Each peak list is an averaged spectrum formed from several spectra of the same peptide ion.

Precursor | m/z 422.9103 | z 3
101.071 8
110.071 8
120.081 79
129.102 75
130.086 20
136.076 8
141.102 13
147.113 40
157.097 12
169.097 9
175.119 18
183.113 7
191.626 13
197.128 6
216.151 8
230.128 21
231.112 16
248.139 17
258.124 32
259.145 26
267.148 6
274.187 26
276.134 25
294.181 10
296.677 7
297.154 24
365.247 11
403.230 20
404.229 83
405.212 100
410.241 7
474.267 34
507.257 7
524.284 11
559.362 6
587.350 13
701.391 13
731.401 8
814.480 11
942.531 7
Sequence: GVPAQINIAEVR (confidence 99%)
Modified residues: none
Formula: C55H95N17O17
Share of listed intensity explained: 33%
Bonds covered: 9 of 11
Protein match: Small ribosomal subunit protein uS3 (rpsC, P0A7V3)
Residues: 96-107
Annotation:
101.071 8 Q immonium
110.071 8 n/a
120.081 79 n/a
129.102 75 a2
130.086 20 n/a
136.076 8 n/a
141.102 13 n/a
147.113 40 n/a
157.097 12 b2
169.097 9 n/a
175.119 18 y1
183.113 7 n/a
191.626 13 n/a
197.128 6 n/a
216.151 8 n/a
230.128 21 n/a
231.112 16 n/a
248.139 17 n/a
258.124 32 n/a
259.145 26 n/a
267.148 6 n/a
274.187 26 y2
276.134 25 n/a
294.181 10 y5^2
296.677 7 n/a
297.154 24 PAQ internal
365.247 11 n/a
403.230 20 y3
404.229 83 n/a
405.212 100 n/a
410.241 7 PAQI internal
474.267 34 y4
507.257 7 n/a
524.284 11 PAQIN internal
559.362 6 n/a
587.350 13 y5
701.391 13 y6
731.401 8 n/a
814.480 11 y7
942.531 7 y8

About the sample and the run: This one is from Escherichia coli. How were the ions fragmented? By HCD.